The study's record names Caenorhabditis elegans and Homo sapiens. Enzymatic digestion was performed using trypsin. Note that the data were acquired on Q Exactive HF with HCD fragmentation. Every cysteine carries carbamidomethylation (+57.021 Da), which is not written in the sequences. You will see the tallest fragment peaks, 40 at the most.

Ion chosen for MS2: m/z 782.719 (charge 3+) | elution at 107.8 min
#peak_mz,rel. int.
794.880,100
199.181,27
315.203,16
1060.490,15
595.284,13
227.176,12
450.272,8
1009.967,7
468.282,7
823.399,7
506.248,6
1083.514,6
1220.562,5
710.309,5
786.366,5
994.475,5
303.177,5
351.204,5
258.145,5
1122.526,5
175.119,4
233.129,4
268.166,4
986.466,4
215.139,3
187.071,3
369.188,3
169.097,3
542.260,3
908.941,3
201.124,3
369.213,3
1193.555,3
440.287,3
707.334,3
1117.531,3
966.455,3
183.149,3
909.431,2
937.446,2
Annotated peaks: 175.119 [y1 +R] | 303.177 [y3 +AG] | 595.284 [y5 +YE] | 710.309 [y6 +D] | 823.399 [y7 +I] | 986.466 [y8 +Y] | 1083.514 [y9 +P] | 542.260 [y9^2] | 1220.562 [y10 +H] | 794.880 [y13^2 +PRD] | 908.941 [y15^2 +ID] | 966.455 [y16^2 +D] | 1009.967 [y17^2 +S] | 1060.490 [y18^2 +T] | 707.334 [y18^3] | 227.176 [b2 +LL] | 786.366 [y13-17^2] | 199.181 [a2] | 215.139 [internal LT] | 369.188 [internal DPR] | 506.248 [internal PRDH]
Proposed sequence: LLTSDIDPRDHPYIDYEAGR
Confidence: near certain, 99%
Chemical formula: C103H156N28O35 | Intensity explained: 73% | Backbone bonds with an ion: 13 of 19 | Source protein: Bifunctional glyoxylate cycle protein (icl-1, Q10663) | Location: 235-254 | Taxon: Caenorhabditis elegans | Residues whose order the peaks leave open: I6-D7, P8-D10, Y16-E17, A18-G19